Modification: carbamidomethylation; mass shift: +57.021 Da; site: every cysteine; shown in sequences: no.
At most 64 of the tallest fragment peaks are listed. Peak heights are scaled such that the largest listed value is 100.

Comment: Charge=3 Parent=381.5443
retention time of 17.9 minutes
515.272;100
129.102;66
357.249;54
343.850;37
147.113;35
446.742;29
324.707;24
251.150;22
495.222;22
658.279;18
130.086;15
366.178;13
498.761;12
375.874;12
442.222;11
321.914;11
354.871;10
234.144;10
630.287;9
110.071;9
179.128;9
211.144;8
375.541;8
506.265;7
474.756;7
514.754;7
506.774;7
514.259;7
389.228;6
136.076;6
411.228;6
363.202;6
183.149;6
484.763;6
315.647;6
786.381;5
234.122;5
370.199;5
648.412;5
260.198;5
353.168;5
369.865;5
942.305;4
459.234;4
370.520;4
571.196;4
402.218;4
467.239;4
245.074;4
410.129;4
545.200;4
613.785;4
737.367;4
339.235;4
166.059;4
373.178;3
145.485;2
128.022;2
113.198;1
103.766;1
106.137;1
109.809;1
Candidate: LHDEYKPLK
Confidence: very strong, 99%
Next best: -
Formula: C53H83N13O15; Intensity explained: 78%; Bond coverage: 8 of 8
Fragment ions:
  515.272 y8^2
  129.102 y1-H2O
  357.249 y3
  343.850 y8^3
  147.113 y1
  446.742 y7^2
  324.707 y5^2
  251.150 b2
  495.222 b4
  658.279 b5
  130.086 y1-NH3
  366.178 b3
  498.761 b8^2
  375.874 precursor-NH3^3
  442.222 b7^2
  630.287 a5
  110.071 immonium H
  179.128 y3^2
  211.144 PL internal
  375.541 precursor-H2O^3
  506.265 y8-H2O^2
  389.228 y6^2
  136.076 immonium Y
  183.149 PL-CO internal
  786.381 b6
  648.412 y5
  260.198 y2
  545.200 HDEY internal

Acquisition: The sample: run type: standard. Fragmentation | HCD. The sample consists of synthetic peptides.